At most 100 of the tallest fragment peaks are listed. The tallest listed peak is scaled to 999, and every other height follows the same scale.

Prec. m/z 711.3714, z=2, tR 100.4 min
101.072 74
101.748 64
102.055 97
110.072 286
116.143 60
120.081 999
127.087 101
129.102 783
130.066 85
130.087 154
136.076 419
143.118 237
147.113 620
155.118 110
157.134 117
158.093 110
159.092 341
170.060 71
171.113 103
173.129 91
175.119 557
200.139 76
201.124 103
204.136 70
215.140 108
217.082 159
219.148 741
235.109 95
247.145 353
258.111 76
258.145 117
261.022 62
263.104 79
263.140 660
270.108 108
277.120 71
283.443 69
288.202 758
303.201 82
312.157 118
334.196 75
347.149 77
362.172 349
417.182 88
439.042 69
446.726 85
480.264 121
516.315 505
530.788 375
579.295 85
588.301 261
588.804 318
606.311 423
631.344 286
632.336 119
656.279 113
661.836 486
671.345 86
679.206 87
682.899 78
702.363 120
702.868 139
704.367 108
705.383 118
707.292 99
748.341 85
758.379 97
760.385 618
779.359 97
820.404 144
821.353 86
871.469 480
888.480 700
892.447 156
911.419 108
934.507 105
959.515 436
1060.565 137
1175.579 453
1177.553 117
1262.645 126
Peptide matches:
  VFDTAKEDVELR, 0.99
Modified residues: none
Calculated monoisotopic mass: 1420.7198 Da
Matched intensity: 53%
Cleavages seen: 10 of 11
Species: Homo sapiens
Precursor neutral mass: 1420.728 Da
Peak assignments:
120.081	imm. F
288.202	y(2)
219.148	a(2)
888.480	y(7)
760.385	y(6)
175.119	y(1)
516.315	y(4)
661.836	y(11)(2+)
1175.579	y(10)
959.515	y(8)
530.788	y(9)(2+)
247.145	b(2)
362.172	b(3)
588.804	y(10)(2+) isotope
631.344	y(5)
588.301	y(10)(2+)
217.082	int. DT
702.868	p-H2O(2+) isotope
1060.565	y(9)
480.264	y(8)(2+)
702.363	p-H2O(2+)
258.145	int. KE
158.093	y(1)-NH3
102.055	imm. E
235.109	int. FD-CO
579.295	y(10)-H2O(2+)
263.104	int. FD
200.139	int. AK

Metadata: The sample was prepared from Homo sapiens. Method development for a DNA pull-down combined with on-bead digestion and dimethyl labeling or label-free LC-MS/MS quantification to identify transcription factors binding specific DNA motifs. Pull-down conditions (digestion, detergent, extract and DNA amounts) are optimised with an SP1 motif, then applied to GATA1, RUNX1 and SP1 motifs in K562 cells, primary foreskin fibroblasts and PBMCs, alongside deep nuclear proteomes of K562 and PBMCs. The sample: material: peripheral blood mononuclear cell nuclear extract; treatment: none (nuclear proteome); extract: nuclear extract, FASP digest; method: label-free, SAX fractionation; fraction: SAX pH 8. Peptides were fragmented with HCD.